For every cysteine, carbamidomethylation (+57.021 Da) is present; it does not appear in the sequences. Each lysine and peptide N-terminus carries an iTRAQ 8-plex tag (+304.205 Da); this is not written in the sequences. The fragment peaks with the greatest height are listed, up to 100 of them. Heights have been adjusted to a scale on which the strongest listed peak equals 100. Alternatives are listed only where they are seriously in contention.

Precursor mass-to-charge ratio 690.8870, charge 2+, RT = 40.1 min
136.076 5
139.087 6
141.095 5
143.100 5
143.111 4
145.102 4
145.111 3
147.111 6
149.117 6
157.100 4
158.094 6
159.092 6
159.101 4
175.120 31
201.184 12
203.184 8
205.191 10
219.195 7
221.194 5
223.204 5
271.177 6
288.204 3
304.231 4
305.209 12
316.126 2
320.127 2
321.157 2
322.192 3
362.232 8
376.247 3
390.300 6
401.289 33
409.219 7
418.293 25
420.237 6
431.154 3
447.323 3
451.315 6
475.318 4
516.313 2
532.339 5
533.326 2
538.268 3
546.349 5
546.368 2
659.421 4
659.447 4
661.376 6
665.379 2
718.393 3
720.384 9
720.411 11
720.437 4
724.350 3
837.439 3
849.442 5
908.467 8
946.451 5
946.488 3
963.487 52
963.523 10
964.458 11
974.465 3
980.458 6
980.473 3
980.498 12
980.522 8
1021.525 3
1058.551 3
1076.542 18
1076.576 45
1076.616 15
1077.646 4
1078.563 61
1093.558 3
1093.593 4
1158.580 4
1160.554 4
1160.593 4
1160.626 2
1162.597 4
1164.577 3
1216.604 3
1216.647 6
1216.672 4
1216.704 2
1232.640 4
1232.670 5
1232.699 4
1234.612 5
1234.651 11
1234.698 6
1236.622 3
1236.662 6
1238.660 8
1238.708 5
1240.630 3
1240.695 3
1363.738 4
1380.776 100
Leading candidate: INEGFDLLR (0.90)
Modifications: only the fixed ones; Precursor mass error: -8.8 ppm; Cleavages seen: 8 of 8; Protein match: alcohol dehydrogenase (ADH1C, A0ABI7ZWV5); Taxon: Felis catus; Observed mass: 1379.759 Da; Residues whose order the peaks leave open: none
Peak annotations:
* 158.094 = y1-NH3
* 175.120 = y1
* 271.177 = y2-NH3
* 288.204 = y2
* 305.209 = intact tag
* 390.300 = a1
* 401.289 = y3
* 418.293 = b1
* 516.313 = y4
* 532.339 = b2
* 661.376 = b3
* 718.393 = b4
* 720.411 = y6
* 849.442 = y7
* 946.451 = y8-NH3
* 963.487 = y8
* 980.498 = b6
* 1076.542 = b7-NH3
* 1093.593 = b7
* 1380.776 = precursor

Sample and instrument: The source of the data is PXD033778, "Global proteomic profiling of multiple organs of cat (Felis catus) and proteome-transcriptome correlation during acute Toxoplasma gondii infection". This one is from Felis catus. Sample details: time: 7 days post-infection. Proteolytic enzyme: trypsin. For these measurements the instrument was TripleTOF 5600.